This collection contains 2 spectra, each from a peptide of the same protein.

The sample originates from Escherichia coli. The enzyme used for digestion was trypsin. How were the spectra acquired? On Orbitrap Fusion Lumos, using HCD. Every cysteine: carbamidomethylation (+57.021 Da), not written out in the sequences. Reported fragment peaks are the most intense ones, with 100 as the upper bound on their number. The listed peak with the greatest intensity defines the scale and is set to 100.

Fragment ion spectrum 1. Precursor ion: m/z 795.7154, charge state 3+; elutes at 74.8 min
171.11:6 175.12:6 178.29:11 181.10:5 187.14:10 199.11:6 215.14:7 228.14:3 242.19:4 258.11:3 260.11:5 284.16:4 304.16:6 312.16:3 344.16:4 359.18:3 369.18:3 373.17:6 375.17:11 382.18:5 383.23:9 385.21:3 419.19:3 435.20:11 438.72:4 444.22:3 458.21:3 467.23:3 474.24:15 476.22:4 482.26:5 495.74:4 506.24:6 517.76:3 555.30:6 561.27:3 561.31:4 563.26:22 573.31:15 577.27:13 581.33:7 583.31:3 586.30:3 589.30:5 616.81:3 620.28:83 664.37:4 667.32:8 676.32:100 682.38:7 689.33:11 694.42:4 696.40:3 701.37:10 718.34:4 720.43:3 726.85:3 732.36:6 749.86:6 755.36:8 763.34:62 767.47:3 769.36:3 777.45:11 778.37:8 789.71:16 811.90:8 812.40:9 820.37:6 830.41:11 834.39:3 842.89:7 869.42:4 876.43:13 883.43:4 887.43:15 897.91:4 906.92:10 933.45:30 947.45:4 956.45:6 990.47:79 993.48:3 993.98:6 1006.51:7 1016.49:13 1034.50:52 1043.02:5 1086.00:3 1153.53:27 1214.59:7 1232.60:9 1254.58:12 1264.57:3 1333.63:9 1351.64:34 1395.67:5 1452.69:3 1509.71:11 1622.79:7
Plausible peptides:
  TLCVVQEGFPTYGGLE(me)GGAMER | 90%
Ion assignments:
m/z 676.32: y13 2+
m/z 620.28: y6
m/z 990.47: y10
m/z 763.34: y7
m/z 1034.50: b9
m/z 1351.64: y13
m/z 933.45: y9
m/z 1153.53: y11
m/z 563.26: y5
m/z 789.71: parent-H2O 3+
m/z 573.31: b5
m/z 887.43: b8
m/z 474.24: b4
m/z 876.43: y8
m/z 577.27: y11 2+
m/z 1016.49: b9-H2O
m/z 1254.58: y12
m/z 1509.71: b14
m/z 830.41: b7
m/z 375.17: b3
m/z 435.20: y3
m/z 701.37: b6
m/z 187.14: a2
m/z 906.92: y17 2+
m/z 812.40: b7-H2O
m/z 1232.60: b11
m/z 1333.63: y13-H2O
m/z 778.37: y15 2+
m/z 667.32: y13-H2O 2+
m/z 1622.79: b15
m/z 215.14: b2
m/z 842.89: y16 2+
m/z 1006.51: a9
m/z 1214.59: b11-H2O
m/z 199.11: int(PT)
m/z 555.30: b5-H2O
m/z 373.17: y7-H2O 2+
m/z 175.12: y1
m/z 506.24: y4
m/z 171.11: int(GL)
m/z 749.86: y14 2+
m/z 304.16: y2
m/z 956.45: y18 2+
m/z 181.10: int(PT-H2O)
m/z 1395.67: b12
m/z 589.30: int(PTYGGL)
m/z 382.18: y7 2+
m/z 260.11: int(CV)
m/z 869.42: b8-H2O
m/z 947.45: y18-H2O 2+
m/z 438.72: y8 2+
m/z 476.22: int(PTYGG)
m/z 495.74: y10 2+
m/z 897.91: y17-H2O 2+
m/z 1452.69: b13
m/z 1086.00: y20 2+
m/z 258.11: int(QE)
m/z 467.23: y9 2+
m/z 769.36: y15-H2O 2+
m/z 228.14: int(VQ)
m/z 359.18: int(CVV)
m/z 419.19: int(PTYG)

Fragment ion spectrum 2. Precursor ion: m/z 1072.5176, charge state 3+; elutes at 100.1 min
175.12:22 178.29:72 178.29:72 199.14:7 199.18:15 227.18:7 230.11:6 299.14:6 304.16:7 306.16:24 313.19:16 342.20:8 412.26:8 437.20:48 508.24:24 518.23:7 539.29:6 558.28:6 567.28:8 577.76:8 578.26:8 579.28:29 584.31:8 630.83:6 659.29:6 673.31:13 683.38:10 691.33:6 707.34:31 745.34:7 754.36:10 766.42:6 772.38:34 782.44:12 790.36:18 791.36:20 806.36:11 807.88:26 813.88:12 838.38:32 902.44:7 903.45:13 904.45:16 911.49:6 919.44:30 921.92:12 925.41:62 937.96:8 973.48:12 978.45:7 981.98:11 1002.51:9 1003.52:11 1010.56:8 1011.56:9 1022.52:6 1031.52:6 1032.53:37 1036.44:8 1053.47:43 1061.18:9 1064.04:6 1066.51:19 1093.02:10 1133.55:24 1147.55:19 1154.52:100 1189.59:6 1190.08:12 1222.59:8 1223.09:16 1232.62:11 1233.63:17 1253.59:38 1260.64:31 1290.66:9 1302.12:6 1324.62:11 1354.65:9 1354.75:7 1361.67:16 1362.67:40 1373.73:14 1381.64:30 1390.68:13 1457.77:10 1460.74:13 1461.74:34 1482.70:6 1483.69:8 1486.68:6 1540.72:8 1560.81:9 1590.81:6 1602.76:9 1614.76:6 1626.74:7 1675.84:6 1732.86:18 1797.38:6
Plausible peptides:
  LLDSEDVFIDLLTDSGTGAVTQSMQAAMMR | 99%
Ion assignments:
m/z 1154.52: y10
m/z 925.41: y8
m/z 437.20: y3
m/z 1053.47: y9
m/z 1253.59: y11
m/z 1032.53: b9
m/z 772.38: b7
m/z 838.38: y7
m/z 1260.64: b11
m/z 707.34: y6
m/z 919.44: b8
m/z 1381.64: y13
m/z 579.28: y5
m/z 306.16: y2
m/z 508.24: y4
m/z 175.12: y1
m/z 1147.55: b10
m/z 1066.51: parent-H2O 3+
m/z 1223.09: y23 2+ M+1
m/z 199.18: a2
m/z 1373.73: b12
m/z 673.31: b6
m/z 813.88: y16 2+
m/z 921.92: y18 2+
m/z 1324.62: y12
m/z 754.36: b7-H2O
m/z 342.20: b3
m/z 578.26: y10 2+ M+1
m/z 577.76: y10 2+
m/z 1222.59: y23 2+
m/z 1036.44: y9-NH3
m/z 227.18: b2
m/z 518.23: y9-H2O 2+
m/z 1626.74: y16
m/z 558.28: b5
m/z 1486.68: y28-NH3 2+
m/z 691.33: y13 2+
m/z 230.11: int(TQ)
m/z 1482.70: y14

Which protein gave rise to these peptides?
Tryptophanase (tnaA, Q8XB34).

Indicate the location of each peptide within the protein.
LLDSEDVFIDLLTDSGTGAVTQSMQAAMMR (40-69), TLCVVQEGFPTYGGLEGGAMER (296-317).

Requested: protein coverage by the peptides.
Coverage = 52/471 residues = 11%.